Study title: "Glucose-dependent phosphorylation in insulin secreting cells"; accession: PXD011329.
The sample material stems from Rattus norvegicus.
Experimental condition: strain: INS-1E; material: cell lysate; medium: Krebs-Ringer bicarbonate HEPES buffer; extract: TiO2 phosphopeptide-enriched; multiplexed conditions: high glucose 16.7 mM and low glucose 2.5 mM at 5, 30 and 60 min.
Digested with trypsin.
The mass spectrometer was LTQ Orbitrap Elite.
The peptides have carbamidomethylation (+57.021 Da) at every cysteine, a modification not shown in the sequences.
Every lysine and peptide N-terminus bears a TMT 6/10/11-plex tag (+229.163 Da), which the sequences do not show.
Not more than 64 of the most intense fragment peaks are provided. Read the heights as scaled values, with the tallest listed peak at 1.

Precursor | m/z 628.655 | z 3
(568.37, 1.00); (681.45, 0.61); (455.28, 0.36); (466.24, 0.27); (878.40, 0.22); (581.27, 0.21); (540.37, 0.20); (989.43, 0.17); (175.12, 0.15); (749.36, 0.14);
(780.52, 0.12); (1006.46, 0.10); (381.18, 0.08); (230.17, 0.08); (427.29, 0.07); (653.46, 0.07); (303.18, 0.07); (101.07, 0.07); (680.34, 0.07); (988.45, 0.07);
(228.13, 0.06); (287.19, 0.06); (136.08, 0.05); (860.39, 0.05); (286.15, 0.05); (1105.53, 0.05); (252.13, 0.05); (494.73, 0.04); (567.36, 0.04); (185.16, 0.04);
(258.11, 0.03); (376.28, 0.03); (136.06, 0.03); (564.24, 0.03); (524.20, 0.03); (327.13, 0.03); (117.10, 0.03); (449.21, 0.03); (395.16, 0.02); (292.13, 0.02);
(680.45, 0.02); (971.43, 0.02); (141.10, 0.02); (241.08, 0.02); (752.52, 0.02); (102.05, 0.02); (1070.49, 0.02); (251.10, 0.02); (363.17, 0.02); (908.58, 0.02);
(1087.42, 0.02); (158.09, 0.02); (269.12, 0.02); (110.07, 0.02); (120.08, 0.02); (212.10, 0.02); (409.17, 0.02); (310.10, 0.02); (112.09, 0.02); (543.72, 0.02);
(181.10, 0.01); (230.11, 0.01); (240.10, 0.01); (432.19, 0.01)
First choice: GPALLVQES[+79.9663]VDYQR
Confidence: confident, 99%
Mods: phosphorylation on S9; Monoisotopic mass: 1882.9393 Da; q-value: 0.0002; Protein: A-kinase anchor protein SPHKAP (Sphkap, P0C6C0); Organism: Rattus norvegicus; Order not shown by the fragments: P2-A3, E8-S9
Ions assigned: b(4) 568.37, b(5) 681.45, b(3) 455.28, y(3) 466.24, y(7)-H3PO4 878.40, y(4) 581.27, a(4) 540.37, y(1) 175.12, y(6)-H3PO4 749.36, b(6) 780.52, y(8)-H3PO4 1006.46, intact tag 230.17, a(3) 427.29, a(5) 653.46, y(2) 303.18, immonium Q 101.07, y(5) 680.34, internal VQ 228.13, b(1) 287.19, immonium Y 136.08, y(2)-NH3 286.15, y(9)-H3PO4 1105.53, internal QE 258.11, y(4)-NH3 564.24, y(3)-NH3 449.21, internal YQ 292.13, a(6) 752.52, immonium E 102.05, b(7) 908.58, y(8)-NH3 1087.42, y(1)-NH3 158.09, immonium R-NH3 112.09, y(8)-H2O²⁺ 543.72, internal QE-CO 230.11, internal QE-H2O 240.10